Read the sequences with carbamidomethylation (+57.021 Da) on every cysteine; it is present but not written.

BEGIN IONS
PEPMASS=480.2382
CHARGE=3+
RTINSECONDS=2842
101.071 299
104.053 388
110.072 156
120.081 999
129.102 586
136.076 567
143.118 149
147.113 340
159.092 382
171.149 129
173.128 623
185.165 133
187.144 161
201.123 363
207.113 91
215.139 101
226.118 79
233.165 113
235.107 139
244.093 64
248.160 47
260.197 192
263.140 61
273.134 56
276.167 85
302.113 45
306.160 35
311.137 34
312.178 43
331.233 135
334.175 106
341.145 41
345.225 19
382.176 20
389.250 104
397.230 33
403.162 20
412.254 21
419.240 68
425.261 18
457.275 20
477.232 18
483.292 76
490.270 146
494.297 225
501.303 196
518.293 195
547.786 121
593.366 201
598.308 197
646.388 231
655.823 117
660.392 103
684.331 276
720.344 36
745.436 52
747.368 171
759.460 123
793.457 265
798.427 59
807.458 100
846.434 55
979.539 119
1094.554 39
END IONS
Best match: AGDTDWFKEITR, probability 99%
PTMs: none
Error: +2.7 ppm
Matched peaks: 276.167 = y2+; 389.250 = y3+; 518.293 = y4+; 646.388 = y5+; 793.457 = y6+; 397.230 = y6++; 979.539 = y7+; 490.270 = y7++; 1094.554 = y8+; 547.786 = y8++; 598.308 = y9++; 655.823 = y10++; 684.331 = y11++; 244.093 = b3+; 101.071 = a2+; 403.162 = int TDW; 120.081 = Imm-F; 159.092 = Imm-W

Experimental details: enzyme=trypsin. The instrument used was Q Exactive HF.